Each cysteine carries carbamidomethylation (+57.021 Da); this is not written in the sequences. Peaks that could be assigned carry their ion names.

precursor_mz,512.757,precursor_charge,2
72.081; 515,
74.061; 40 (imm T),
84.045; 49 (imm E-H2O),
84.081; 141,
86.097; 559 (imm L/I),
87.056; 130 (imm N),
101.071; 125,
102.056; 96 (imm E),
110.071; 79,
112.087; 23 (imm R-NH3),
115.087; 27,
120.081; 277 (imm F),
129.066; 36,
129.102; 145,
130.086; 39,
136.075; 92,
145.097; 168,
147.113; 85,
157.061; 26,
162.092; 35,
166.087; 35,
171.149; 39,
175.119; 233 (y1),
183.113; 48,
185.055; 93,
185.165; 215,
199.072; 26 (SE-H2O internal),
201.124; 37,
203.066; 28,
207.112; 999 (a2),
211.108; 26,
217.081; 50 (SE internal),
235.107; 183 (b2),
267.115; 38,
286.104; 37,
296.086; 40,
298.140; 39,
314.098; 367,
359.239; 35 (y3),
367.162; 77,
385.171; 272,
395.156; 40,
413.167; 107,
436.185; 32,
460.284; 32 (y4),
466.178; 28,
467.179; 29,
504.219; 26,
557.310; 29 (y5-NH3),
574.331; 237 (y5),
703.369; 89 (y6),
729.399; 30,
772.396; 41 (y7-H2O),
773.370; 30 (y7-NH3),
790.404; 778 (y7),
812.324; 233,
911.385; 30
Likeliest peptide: SFSENTLAR
Posterior probability: 99%
PTMs: none | Calculated mass: 1023.4985 Da | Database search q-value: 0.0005 | Order not fixed by the main ion series: S1-F2, L7-A8

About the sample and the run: Digested with trypsin. Instrument | Q Exactive Plus.